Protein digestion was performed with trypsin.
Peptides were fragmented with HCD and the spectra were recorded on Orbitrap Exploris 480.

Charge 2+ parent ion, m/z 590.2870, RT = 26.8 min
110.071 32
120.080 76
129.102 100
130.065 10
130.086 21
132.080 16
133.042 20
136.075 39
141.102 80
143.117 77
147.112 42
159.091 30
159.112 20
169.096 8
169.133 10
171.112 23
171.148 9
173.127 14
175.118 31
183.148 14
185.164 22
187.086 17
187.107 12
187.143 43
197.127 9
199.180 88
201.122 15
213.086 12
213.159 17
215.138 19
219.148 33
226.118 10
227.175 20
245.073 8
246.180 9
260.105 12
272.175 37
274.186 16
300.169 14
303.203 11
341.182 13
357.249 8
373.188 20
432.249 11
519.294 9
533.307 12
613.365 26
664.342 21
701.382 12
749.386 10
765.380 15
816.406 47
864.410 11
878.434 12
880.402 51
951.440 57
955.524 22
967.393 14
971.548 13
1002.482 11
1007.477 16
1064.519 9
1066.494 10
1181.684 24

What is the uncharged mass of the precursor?
The calculation (m/z − 1.00728) × 2 returns 1178.559 Da.

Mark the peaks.
y1-H2O+ at 129.102 | y1-NH3+ at 130.086 | y1+ at 147.112 | Imm-W at 159.091 | y2+ at 246.180 | a2+ at 272.175 | b2+ at 300.169 | y3+ at 303.203 | y4+ at 432.249 | y7-CH4SO+ at 701.382 | y7+ at 765.380 | y8-CH4SO+ at 816.406 | y8+ at 880.402 | y9-CH4SO+ at 1002.482 | y9+ at 1066.494

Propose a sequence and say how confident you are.
LWDSVM[+15.9949]EGVK
Estimated probability: 99%

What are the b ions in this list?
b2.

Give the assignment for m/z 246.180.
The peak at m/z 246.180 is y2+: the last 2 residues (VK), charge 1+.

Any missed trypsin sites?
Zero.